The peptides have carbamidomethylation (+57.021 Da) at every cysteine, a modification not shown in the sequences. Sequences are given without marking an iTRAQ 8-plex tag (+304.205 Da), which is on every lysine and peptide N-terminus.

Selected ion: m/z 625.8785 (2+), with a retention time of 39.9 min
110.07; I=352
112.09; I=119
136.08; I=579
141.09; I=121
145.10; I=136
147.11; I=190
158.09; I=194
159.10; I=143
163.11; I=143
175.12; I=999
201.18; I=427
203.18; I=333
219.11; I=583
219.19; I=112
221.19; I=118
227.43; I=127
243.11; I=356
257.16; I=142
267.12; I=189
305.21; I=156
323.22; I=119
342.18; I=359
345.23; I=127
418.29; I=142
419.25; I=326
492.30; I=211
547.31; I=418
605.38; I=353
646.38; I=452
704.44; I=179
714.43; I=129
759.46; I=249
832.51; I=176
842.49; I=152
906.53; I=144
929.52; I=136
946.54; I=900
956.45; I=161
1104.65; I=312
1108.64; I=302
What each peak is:
  175.12 y(1)
  345.23 y(3)
  492.30 y(4)
  605.38 y(5)
  704.44 y(6)
  832.51 y(7)
  419.25 b(1)
  547.31 b(2)
  646.38 b(3)
  759.46 b(4)
  906.53 b(5)
  158.09 y(1)-NH3
  257.16 y(2)-NH3
  112.09 imm. R-NH3
  305.21 intact tag
Plausible peptides:
1. NQVIFAVR (0.99)
Elemental formula: C50[13C]7H95N16[15N]O14; Calculated monoisotopic mass: 1249.7450 Da; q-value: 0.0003; Source protein: Molybdopterin synthase sulfur carrier subunit (MOCS2, A0A8C2PGA3); Location: 88-95; Neutral mass: 1249.742 Da; Order not shown by the fragments: A6-V7

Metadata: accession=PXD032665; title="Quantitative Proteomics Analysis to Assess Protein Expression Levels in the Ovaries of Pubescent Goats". In terms of species, the sample is from Capra hircus. The sample: strain: Anhui white goat; material: ovary; itraq mix: prepubertal and pubertal ovaries. Protease used: trypsin. Measured on Q Exactive HF.